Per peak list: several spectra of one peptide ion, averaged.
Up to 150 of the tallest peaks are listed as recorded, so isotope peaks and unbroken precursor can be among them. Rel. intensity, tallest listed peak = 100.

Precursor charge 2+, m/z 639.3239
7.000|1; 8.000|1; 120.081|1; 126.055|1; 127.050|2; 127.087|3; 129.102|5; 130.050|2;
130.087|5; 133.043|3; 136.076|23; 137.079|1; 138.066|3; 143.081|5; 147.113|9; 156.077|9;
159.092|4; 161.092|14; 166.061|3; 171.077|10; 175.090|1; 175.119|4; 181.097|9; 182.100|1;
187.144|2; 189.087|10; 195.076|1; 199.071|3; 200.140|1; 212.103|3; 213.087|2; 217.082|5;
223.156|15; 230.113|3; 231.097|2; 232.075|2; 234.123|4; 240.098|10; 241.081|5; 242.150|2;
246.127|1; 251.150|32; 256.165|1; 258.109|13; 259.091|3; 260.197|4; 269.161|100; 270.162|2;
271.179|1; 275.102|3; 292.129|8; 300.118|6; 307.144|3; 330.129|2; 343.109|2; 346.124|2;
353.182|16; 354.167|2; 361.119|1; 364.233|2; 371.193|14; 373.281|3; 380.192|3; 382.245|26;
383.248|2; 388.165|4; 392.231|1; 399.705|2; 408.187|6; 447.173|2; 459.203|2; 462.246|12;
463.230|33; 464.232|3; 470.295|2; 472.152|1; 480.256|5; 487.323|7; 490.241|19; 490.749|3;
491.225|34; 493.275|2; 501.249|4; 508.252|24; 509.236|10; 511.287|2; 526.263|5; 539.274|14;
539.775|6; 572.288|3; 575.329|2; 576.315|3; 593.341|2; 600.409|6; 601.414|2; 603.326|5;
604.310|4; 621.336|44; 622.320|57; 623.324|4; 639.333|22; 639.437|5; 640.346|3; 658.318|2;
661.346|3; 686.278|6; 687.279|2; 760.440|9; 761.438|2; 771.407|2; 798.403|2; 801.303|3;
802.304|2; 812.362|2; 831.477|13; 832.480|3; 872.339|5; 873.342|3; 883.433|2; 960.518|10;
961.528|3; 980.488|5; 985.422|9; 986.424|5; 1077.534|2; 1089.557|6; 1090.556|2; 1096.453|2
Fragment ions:
| m/z | ion |
|---|---|
| 147.113 | y1 +K |
| 260.197 | y2 +I |
| 373.281 | y3 +L |
| 487.323 | y4 +N |
| 600.409 | y5 +I |
| 760.440 | y6 +C(cam) |
| 831.477 | y7 +A |
| 960.518 | y8 +E |
| 1089.557 | y9 +E |
| 189.087 | b2 +TS |
| 447.173 | b4 +EE |
| 129.102 | y1-H2O |
| 130.087 | y1-NH3 |
| 470.295 | y4-NH3 |
| 171.077 | b2-H2O |
| 300.118 | b3-H2O |
| 161.092 | a2 |
| 639.333 | p(2+) |
| 133.043 | imm. C(cam) |
| 601.414 | y5+i |
| 761.438 | y6+i |
| 832.480 | y7+i |
| 961.528 | y8+i |
| 1090.556 | y9+i |
Candidates:
* TSEEAC(cam)INLIK: fairly high
Theoretical neutral mass: 1276.6333 Da | Bonds covered: 9 of 10

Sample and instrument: organism=Escherichia coli. Tandem mass spectra were obtained by HCD.